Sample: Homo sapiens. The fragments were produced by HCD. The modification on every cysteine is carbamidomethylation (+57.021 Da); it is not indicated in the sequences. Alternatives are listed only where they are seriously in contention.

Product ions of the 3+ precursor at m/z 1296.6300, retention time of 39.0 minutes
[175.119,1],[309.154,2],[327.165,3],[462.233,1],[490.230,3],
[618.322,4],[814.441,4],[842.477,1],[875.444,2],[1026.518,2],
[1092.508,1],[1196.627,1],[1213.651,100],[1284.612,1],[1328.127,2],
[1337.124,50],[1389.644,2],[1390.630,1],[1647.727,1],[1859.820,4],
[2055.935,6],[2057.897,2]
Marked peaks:
175.119,y1 +R
875.444,y7
1389.644,y12
1647.727,y14 +EE
1859.820,y16 +PD
2055.935,y18 +PV
1092.508,y19++ +K
1337.124,y23++
1328.127,y23-H2O++
309.154,internal PTQ-H2O
327.165,internal PTQ
490.230,internal PTQY
618.322,internal PTQYK
Proposed sequence: MN[Deamidated]KEGLNSVIKPTQYKPVPDEEPNSTDVEETLER
Confidence in the match: long shot
Lower-ranked matches: MNKEGLN[Deamidated]SVIKPTQYKPVPDEEPNSTDVEETLER (long shot)
The site of the modification is ambiguous.
Measured neutral mass: 3886.868 Da